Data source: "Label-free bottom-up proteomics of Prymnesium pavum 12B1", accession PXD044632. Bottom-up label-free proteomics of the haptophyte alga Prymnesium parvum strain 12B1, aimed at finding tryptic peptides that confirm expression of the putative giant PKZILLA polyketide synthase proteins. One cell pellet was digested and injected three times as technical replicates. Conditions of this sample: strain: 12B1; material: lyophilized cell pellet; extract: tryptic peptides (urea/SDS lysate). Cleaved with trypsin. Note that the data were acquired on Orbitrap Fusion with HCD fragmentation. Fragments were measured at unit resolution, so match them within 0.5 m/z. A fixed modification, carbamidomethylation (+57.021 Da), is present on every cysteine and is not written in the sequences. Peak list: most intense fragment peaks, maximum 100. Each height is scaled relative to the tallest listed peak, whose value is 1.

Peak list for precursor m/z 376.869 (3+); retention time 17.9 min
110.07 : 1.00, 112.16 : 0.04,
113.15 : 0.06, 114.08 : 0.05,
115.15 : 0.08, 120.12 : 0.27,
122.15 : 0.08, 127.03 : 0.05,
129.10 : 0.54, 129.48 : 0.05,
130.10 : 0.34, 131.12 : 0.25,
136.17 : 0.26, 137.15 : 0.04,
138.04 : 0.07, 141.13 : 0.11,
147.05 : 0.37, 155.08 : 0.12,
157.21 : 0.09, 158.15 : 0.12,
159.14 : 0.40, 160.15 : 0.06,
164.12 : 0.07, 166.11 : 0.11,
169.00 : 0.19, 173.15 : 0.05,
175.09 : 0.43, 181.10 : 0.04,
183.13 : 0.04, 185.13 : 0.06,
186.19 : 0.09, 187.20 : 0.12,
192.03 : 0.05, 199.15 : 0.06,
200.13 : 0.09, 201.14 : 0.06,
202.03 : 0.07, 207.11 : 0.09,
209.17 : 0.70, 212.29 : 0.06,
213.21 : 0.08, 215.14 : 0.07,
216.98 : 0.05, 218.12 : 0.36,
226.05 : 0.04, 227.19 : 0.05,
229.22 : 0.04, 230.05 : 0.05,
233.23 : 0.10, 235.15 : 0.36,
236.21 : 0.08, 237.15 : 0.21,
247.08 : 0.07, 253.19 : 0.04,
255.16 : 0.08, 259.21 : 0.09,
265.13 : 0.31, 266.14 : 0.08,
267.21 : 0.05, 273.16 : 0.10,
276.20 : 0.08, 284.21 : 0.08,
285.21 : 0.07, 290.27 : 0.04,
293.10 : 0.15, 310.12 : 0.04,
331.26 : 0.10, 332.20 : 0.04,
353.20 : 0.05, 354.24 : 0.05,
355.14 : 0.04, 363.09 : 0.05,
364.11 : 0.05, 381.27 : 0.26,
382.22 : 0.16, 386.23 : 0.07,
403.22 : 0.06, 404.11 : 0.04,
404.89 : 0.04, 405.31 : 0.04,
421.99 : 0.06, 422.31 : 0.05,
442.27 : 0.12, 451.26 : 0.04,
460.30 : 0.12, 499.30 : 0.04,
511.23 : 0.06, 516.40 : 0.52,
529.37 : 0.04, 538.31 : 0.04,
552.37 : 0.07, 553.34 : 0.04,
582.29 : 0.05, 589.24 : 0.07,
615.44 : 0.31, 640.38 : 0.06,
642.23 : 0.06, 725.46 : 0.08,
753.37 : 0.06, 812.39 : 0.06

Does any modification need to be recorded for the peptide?
None.

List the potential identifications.
* ASAEDRPALAK - 99%

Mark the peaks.
129.10: y1-H2O, 159.14: b2, 147.05: y1, 218.12: y2, 141.13: b2-H2O, 166.11: y3++, 331.26: y3, 200.13: y2-H2O, 230.05: b3, 499.30: y5

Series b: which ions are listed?
b2 and b3.

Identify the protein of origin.
Calmodulin (AB1Y20_010476, A0AB34INS2), residues 199 to 209.

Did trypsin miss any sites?
The peptide contains none.